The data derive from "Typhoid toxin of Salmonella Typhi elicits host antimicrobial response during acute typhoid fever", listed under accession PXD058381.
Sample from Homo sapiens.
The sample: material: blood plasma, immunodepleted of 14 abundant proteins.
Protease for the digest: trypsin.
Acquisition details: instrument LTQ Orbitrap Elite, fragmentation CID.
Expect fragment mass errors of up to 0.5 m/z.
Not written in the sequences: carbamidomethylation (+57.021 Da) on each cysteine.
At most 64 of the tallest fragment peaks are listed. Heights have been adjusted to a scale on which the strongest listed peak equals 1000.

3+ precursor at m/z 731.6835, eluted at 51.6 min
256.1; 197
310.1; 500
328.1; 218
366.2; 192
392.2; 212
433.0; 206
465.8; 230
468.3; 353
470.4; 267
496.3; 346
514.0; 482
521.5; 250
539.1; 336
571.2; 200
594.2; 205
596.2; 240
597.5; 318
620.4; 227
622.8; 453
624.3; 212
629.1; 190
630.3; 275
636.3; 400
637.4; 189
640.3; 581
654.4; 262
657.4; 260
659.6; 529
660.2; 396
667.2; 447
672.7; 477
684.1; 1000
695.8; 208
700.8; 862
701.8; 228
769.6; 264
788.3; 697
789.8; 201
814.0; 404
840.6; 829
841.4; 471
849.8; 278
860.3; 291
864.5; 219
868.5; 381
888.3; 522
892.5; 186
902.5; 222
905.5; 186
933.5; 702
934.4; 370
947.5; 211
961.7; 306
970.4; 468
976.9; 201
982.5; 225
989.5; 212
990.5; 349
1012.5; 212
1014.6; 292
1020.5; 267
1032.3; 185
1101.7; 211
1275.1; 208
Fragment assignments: y7 = 868.5, y9(2+) = 571.2, y11(2+) = 684.1, y14(2+) = 840.6, y15(2+) = 933.5, y15(3+) = 622.8, b3 = 328.1, b4 = 514.0, b14(2+) = 860.3, b3-18 = 310.1, b11-18(2+) = 654.4
Call: [+27.9949]-NGQWSEPPKCLHPCVISR
Match confidence: tentative
Measured neutral mass: 2192.029 Da